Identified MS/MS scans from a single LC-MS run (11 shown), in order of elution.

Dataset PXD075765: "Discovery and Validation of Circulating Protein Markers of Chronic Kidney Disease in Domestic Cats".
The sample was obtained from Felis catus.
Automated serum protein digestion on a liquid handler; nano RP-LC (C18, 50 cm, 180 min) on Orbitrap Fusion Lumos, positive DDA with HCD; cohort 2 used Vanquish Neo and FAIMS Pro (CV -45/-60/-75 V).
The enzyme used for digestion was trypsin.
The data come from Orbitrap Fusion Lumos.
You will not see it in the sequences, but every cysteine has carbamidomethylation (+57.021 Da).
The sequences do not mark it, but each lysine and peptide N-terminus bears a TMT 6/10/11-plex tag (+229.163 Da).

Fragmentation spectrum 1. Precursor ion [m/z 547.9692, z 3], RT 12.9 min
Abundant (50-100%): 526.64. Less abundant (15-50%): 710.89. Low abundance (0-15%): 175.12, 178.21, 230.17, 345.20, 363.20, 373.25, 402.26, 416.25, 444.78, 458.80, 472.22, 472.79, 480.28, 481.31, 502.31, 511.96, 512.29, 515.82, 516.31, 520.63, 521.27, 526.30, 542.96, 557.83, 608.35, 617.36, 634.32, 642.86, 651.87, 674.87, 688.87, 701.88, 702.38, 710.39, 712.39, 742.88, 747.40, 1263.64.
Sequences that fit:
- DKEISM[Oxidation]TSTR, probability 90%
Theoretical neutral mass: 1640.8809 Da
Interpreted peaks: 175.12: y1, 363.20: y3, 345.20: b1, 416.25: b3++, 472.79: b4++, 516.31: b5++, 634.32: y6-CH4SO, 747.40: y7-CH4SO, 674.87: b8-H2O++, 526.64: prec-CH4SO+++, 230.17: tag ion

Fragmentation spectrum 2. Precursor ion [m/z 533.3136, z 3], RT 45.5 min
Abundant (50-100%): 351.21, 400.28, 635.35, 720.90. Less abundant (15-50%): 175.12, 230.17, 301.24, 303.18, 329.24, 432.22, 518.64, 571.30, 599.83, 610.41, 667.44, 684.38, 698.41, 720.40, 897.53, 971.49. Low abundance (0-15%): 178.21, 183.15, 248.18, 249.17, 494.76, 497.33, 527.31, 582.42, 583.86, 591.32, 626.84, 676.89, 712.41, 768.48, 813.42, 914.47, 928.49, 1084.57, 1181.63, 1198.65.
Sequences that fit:
- VAPLGTELREGAR, probability 99%
Theoretical neutral mass: 1596.9150 Da
Interpreted peaks: 175.12: y1, 303.18: y3, 432.22: y4, 351.21: y6++, 494.76: y9++, 1198.65: y11, 599.83: y11++, 635.35: y12++, 329.24: b1, 400.28: b2, 497.33: b3, 610.41: b4, 667.44: b5, 768.48: b6, 897.53: b7, 583.86: b9++, 676.89: b11++, 712.41: b12++, 571.30: y5-NH3, 684.38: y6-NH3, 813.42: y7-NH3, 914.47: y8-NH3, 971.49: y9-NH3, 1084.57: y10-NH3, 1181.63: y11-NH3, 591.32: y11-NH3++, 626.84: y12-NH3++, 301.24: a1, 582.42: a4, 527.31: prec-H2O+++, 230.17: tag ion

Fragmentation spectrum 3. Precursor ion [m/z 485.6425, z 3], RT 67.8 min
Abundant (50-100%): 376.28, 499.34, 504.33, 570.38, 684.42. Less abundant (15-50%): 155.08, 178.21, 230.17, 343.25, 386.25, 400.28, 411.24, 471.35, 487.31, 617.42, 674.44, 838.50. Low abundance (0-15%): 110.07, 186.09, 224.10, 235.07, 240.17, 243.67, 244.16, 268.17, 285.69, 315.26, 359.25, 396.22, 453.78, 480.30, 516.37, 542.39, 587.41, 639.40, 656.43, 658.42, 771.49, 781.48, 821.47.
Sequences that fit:
- IGVANPGLQK, probability 99%
Theoretical neutral mass: 1453.9022 Da
Interpreted peaks: 376.28: y1, 504.33: y2, 617.42: y3, 674.44: y4, 771.49: y5, 386.25: y5++, 343.25: b1, 400.28: b2, 499.34: b3, 570.38: b4, 684.42: b5, 781.48: b6, 838.50: b7, 359.25: y1-NH3, 487.31: y2-NH3, 244.16: y2-NH3++, 656.43: y4-H2O, 821.47: b7-NH3, 315.26: a1, 471.35: a3, 542.39: a4, 155.08: PG internal, 186.09: AN internal, 268.17: PGL internal, 396.22: PGLQ internal, 230.17: tag ion

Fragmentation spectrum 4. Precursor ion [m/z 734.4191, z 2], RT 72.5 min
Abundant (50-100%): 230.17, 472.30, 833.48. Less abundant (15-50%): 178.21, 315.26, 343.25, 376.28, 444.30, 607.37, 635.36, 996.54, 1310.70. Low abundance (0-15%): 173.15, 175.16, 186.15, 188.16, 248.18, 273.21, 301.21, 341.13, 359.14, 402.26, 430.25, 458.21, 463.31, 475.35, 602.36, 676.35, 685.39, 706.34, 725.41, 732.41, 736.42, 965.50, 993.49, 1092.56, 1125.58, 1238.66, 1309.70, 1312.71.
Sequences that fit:
- LEYPTCVK, probability 98%
Theoretical neutral mass: 1466.8209 Da
Interpreted peaks: 376.28: y1, 475.35: y2, 736.42: y4, 996.54: y6, 1125.58: y7, 343.25: b1, 472.30: b2, 635.36: b3, 732.41: b4, 993.49: b6, 1092.56: b7, 315.26: a1, 444.30: a2, 607.37: a3, 965.50: a6, 725.41: prec-H2O++, 341.13: PTC-H2O internal, 359.14: PTC internal, 458.21: PTCV internal, 230.17: tag ion

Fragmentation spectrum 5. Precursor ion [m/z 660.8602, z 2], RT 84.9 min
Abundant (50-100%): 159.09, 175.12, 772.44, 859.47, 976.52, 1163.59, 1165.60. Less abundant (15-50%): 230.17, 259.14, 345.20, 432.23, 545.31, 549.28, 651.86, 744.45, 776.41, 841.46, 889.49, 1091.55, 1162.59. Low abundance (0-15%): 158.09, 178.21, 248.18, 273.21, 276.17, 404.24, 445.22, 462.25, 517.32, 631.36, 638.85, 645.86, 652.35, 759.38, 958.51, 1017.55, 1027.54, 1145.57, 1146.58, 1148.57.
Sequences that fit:
- DSLNISWTR, probability 99%
Theoretical neutral mass: 1319.7037 Da
Interpreted peaks: 175.12: y1, 276.17: y2, 462.25: y3, 549.28: y4, 776.41: y6, 889.49: y7, 976.52: y8, 345.20: b1, 432.23: b2, 545.31: b3, 772.44: b5, 859.47: b6, 158.09: y1-NH3, 259.14: y2-NH3, 445.22: y3-NH3, 759.38: y6-NH3, 958.51: y8-H2O, 841.46: b6-H2O, 1027.54: b7-H2O, 404.24: a2, 517.32: a3, 744.45: a5, 651.86: prec-H2O++, 652.35: prec-NH3++, 159.09: immonium W, 230.17: tag ion

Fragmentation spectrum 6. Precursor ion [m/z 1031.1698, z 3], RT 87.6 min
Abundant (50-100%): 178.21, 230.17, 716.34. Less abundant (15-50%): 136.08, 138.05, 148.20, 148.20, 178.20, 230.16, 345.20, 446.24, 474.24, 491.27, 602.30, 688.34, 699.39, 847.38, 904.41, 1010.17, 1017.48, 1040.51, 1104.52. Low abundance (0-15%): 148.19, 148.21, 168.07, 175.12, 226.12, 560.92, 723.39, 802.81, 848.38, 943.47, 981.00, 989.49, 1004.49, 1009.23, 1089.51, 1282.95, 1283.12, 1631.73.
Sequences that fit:
- DEQNMGLSFYTDKPQATQEQM[Oxidation]R, probability 90%
Theoretical neutral mass: 3090.4792 Da
Interpreted peaks: 175.12: y1, 345.20: b1, 474.24: b2, 602.30: b3, 716.34: b4, 847.38: b5, 904.41: b6, 1017.48: b7, 1104.52: b8, 943.47: y8-CH4SO, 1040.51: y9-CH4SO, 446.24: a2, 989.49: a7, 136.08: immonium Y, 230.17: tag ion

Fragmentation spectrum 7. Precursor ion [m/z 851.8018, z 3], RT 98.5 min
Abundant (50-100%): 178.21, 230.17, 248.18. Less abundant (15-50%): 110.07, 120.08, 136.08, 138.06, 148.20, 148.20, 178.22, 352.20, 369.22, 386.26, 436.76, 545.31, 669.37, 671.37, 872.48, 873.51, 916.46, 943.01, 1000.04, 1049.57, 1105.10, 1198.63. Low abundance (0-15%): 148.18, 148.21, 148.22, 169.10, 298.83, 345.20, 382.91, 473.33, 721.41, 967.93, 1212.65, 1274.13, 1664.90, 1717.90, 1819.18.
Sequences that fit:
- DSLTSRPAQGVVTTLENVSPPR, probability 90%
Theoretical neutral mass: 2552.3761 Da
Interpreted peaks: 369.22: y3, 669.37: y6, 1212.65: y11, 1664.90: y16, 1105.10: y21++, 345.20: b1, 545.31: b3, 671.37: b11++, 943.01: b16++, 1000.04: b17++, 1049.57: b18++, 352.20: y3-NH3, 230.17: tag ion

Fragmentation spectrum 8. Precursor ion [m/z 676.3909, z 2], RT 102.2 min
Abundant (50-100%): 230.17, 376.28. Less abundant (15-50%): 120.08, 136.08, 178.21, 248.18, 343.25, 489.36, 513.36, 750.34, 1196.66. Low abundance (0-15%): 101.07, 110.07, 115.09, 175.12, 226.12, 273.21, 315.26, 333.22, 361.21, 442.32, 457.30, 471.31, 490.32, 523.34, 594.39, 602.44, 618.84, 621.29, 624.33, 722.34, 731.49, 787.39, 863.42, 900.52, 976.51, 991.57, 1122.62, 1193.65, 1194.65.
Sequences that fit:
- MMEEILK, probability 98%
Theoretical neutral mass: 1350.7657 Da
Interpreted peaks: 376.28: y1, 489.36: y2, 602.44: y3, 731.49: y4, 991.57: y6, 361.21: b1, 621.29: b3, 750.34: b4, 863.42: b5, 976.51: b6, 333.22: a1, 722.34: a4, 230.17: tag ion

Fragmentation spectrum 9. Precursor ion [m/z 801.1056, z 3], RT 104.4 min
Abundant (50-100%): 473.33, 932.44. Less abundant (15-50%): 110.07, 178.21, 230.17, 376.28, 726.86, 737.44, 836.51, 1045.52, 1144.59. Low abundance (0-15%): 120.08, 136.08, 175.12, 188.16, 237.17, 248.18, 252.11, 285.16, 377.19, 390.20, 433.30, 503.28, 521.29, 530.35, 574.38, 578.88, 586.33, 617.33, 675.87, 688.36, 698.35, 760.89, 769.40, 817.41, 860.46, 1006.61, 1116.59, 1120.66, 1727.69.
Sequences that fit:
- CINAEDIVHNGIVYTPK, probability 99%
Theoretical neutral mass: 2400.2877 Da
Interpreted peaks: 376.28: y1, 473.33: y2, 237.17: y2++, 574.38: y3, 737.44: y4, 836.51: y5, 1006.61: y7, 1120.66: y8, 390.20: b1, 503.28: b2, 617.33: b3, 688.36: b4, 817.41: b5, 932.44: b6, 1045.52: b7, 1144.59: b8, 698.35: b10++, 726.86: b11++, 1116.59: a8, 252.11: HN internal, 285.16: NGI internal, 110.07: immonium H, 136.08: immonium Y, 230.17: tag ion

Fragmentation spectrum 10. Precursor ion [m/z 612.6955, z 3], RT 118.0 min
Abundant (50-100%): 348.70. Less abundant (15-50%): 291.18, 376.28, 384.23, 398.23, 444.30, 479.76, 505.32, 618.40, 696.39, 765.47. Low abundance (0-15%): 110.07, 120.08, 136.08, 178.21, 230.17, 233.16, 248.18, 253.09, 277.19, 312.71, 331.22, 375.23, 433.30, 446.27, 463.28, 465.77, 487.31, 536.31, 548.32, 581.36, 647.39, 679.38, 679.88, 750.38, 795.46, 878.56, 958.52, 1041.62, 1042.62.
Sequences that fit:
- TIHDVYLFIEK, probability 99%
Theoretical neutral mass: 1835.0599 Da
Interpreted peaks: 376.28: y1, 505.32: y2, 618.40: y3, 765.47: y4, 878.56: y5, 1041.62: y6, 331.22: b1, 444.30: b2, 581.36: b3, 291.18: b3++, 696.39: b4, 348.70: b4++, 795.46: b5, 398.23: b5++, 958.52: b6, 479.76: b6++, 536.31: b7++, 487.31: y2-H2O, 253.09: HD internal, 110.07: immonium H, 120.08: immonium F, 136.08: immonium Y, 230.17: tag ion

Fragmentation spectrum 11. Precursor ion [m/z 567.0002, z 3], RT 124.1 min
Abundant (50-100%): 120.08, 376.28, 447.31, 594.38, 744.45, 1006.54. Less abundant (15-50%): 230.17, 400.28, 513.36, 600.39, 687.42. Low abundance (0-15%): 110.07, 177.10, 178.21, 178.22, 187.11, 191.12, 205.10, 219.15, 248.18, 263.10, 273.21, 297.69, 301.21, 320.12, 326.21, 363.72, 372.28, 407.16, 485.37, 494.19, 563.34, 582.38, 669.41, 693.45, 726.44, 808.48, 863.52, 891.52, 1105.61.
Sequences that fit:
- AVISSGFDVFAK, probability 99%
Theoretical neutral mass: 1697.9758 Da
Interpreted peaks: 376.28: y1, 447.31: y2, 594.38: y3, 297.69: y3++, 693.45: y4, 808.48: y5, 301.21: b1, 400.28: b2, 513.36: b3, 600.39: b4, 687.42: b5, 744.45: b6, 891.52: b7, 1006.54: b8, 1105.61: b9, 582.38: b4-H2O, 669.41: b5-H2O, 726.44: b6-H2O, 273.21: a1, 372.28: a2, 485.37: a3, 863.52: a7, 177.10: GF-CO internal, 205.10: GF internal, 263.10: FD internal, 320.12: GFD internal, 407.16: SGFD internal, 120.08: immonium F, 230.17: tag ion